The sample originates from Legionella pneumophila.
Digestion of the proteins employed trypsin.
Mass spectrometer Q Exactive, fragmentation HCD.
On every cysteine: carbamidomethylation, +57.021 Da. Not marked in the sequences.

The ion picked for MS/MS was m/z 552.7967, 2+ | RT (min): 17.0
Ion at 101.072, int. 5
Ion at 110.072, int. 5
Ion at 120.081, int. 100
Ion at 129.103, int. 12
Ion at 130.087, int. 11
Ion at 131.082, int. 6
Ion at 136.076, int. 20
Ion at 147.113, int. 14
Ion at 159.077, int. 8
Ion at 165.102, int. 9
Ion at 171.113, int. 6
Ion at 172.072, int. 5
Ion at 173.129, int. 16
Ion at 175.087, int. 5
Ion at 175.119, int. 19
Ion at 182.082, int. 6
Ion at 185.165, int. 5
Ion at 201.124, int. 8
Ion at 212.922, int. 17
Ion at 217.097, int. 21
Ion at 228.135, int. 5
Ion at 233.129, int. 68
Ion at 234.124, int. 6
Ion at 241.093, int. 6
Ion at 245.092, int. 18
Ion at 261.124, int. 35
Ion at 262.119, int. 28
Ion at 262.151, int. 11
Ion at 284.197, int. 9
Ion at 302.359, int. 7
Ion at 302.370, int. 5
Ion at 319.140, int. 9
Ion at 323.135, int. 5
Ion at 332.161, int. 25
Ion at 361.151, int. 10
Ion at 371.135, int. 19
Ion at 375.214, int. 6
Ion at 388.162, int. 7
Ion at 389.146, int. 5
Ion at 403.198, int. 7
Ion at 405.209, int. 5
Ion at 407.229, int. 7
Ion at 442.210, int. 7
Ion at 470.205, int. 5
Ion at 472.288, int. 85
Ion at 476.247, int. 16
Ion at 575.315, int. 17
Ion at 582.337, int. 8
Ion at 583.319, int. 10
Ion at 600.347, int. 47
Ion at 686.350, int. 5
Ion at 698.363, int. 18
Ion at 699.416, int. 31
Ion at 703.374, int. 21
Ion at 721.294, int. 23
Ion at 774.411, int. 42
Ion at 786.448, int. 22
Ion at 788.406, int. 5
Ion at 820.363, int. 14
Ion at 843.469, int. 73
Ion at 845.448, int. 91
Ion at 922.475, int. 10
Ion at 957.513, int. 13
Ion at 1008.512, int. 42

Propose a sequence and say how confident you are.
FNGSVQPISR
Match probability: 99%
Also possible: none

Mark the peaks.
101.072 immonium Q
120.081 immonium F
172.072 internal NG
173.129 internal IS-CO
175.119 y1
201.124 internal IS
228.135 internal VQ
234.124 a2
245.092 b2-NH3
262.119 b2
262.151 y2
319.140 b3
388.162 b4-H2O
389.146 b4-NH3
472.288 y4
582.337 y5-H2O
583.319 y5-NH3
600.347 y5
699.416 y6
786.448 y7
843.469 y8
957.513 y9

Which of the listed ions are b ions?
b2 and b3.

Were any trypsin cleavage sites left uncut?
No missed cleavages.

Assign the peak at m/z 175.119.
The peak at m/z 175.119 is y1: the last residue (R), charge 1+.